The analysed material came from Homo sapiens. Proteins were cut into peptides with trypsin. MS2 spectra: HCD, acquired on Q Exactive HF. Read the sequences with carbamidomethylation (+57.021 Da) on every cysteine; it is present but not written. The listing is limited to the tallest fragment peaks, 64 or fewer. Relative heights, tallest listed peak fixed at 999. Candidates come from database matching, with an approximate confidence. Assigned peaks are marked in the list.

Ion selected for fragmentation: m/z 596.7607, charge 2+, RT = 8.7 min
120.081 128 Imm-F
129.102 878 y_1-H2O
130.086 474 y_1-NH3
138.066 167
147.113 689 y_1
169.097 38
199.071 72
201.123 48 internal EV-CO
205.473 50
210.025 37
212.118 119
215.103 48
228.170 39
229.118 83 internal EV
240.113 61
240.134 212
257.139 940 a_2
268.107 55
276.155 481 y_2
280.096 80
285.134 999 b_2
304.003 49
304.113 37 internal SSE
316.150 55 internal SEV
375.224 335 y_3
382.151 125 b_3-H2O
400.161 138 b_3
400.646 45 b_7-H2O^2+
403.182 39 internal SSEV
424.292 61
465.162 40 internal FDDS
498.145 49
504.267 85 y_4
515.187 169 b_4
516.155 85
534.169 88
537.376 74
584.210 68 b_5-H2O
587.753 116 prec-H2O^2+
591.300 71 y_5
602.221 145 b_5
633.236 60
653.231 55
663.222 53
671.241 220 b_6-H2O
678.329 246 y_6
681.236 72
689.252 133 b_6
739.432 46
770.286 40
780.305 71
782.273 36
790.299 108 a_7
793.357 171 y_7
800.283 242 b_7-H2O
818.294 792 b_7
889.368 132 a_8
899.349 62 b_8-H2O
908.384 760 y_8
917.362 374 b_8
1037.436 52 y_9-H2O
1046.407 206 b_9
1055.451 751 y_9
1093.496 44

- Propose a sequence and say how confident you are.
  HFDDSSEVEK
Assignment confidence: almost certain

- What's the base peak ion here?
  The peak at m/z 285.134 belongs to b_2, i.e. the first 2 residues (HF), charge 1+.